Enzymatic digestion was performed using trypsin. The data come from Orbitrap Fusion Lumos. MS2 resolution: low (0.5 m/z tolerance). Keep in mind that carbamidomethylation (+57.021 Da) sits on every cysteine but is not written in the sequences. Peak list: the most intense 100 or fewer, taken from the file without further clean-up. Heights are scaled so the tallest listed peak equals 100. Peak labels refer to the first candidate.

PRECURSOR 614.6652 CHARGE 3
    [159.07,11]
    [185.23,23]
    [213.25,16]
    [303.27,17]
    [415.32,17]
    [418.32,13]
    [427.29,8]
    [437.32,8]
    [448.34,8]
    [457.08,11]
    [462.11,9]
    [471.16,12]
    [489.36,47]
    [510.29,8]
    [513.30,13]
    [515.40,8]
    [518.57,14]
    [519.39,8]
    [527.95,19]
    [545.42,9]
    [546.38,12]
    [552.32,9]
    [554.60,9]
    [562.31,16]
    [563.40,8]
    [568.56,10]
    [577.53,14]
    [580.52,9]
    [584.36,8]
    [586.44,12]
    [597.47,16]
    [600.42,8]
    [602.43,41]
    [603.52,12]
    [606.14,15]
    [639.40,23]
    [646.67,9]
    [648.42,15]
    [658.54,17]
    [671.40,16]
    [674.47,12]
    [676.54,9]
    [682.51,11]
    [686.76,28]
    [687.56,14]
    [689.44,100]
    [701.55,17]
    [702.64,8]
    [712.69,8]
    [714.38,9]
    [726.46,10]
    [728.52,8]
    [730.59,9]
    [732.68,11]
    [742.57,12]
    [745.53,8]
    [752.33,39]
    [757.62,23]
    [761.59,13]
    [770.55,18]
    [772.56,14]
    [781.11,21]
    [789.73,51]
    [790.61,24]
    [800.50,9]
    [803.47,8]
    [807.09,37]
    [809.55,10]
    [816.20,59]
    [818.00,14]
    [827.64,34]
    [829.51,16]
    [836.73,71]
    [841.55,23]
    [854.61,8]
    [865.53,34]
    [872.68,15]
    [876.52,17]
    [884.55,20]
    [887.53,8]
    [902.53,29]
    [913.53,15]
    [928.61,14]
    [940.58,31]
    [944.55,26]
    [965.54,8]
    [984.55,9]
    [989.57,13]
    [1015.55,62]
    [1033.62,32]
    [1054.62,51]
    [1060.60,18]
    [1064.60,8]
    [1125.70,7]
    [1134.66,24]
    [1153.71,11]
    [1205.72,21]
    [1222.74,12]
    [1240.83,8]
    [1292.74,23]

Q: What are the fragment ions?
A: 303.27: y3 +GAR, 418.32: y4 +D, 489.36: y5 +A, 602.43: y6 +I, 689.44: y7 +S, 902.53: y9 +NV, 757.62: y14²⁺, 836.73: y16²⁺ +GT, 726.46: b7, 841.55: b8 +D, 940.58: b9 +V, 1054.62: b10 +N, 527.95: b10²⁺, 1153.71: b11 +V, 577.53: b11²⁺, 1240.83: b12 +S, 584.36: y6-H2O, 671.40: y7-H2O, 827.64: y16-H2O²⁺, 568.56: b11-H2O²⁺, 1222.74: b12-H2O, 761.59: b15-H2O²⁺, 1125.70: a11, 770.55: b15²⁺ or y8-H2O, 603.52: y6 isotope

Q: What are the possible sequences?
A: GLGTIRQDVNVSIADGAR
Est. probability: 99%

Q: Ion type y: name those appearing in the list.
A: y3, y4, y5, y6, y7, y9, y14 and y16.

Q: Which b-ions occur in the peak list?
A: b7, b8, b9, b10, b11 and b12.